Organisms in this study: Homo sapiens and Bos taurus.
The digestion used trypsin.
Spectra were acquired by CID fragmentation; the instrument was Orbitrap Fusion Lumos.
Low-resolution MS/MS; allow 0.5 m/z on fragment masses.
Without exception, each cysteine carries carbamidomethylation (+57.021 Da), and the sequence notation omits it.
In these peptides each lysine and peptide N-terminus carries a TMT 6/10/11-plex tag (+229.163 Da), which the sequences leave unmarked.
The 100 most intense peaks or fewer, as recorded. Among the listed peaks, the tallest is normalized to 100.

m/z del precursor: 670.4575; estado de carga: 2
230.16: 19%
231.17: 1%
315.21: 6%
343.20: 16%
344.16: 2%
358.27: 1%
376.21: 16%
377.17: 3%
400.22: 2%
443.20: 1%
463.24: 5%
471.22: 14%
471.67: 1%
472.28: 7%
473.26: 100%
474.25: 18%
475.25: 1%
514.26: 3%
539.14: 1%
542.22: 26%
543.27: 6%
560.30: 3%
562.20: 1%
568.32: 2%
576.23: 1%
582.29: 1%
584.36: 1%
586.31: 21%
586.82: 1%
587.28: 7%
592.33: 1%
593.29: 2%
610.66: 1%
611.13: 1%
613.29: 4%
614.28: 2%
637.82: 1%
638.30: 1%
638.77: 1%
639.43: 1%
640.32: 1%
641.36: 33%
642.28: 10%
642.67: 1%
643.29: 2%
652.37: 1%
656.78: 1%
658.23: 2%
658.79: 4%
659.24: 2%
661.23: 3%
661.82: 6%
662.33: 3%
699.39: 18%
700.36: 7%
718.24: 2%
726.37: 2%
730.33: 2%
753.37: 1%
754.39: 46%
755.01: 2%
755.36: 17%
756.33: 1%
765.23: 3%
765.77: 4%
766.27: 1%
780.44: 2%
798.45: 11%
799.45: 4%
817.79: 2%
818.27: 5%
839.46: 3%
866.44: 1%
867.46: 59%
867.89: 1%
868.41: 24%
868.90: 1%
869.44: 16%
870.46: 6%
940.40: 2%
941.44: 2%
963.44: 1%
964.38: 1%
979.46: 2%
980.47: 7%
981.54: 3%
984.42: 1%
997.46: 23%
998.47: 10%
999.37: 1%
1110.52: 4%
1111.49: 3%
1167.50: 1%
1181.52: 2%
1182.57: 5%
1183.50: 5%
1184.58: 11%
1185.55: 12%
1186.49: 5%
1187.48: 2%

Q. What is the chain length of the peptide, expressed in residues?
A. Length: 8 residues.

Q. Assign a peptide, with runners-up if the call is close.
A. LLGQLLPK
Conf.: firm

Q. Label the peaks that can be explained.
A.
- 376.21: y1+
- 473.26: y2+
- 586.31: y3+
- 699.39: y4+
- 997.46: y7+
- 343.20: b1+
- 641.36: b4+
- 754.39: b5+
- 867.46: b6+
- 568.32: y3-H2O+
- 980.47: y7-NH3+
- 315.21: a1+
- 613.29: a4+
- 839.46: a6+
- 377.17: y1+ isotope
- 474.25: y2+ isotope
- 642.28: b4+ isotope
- 700.36: y4+ isotope
- 981.54: y7-NH3+ isotope
- 998.47: y7+ isotope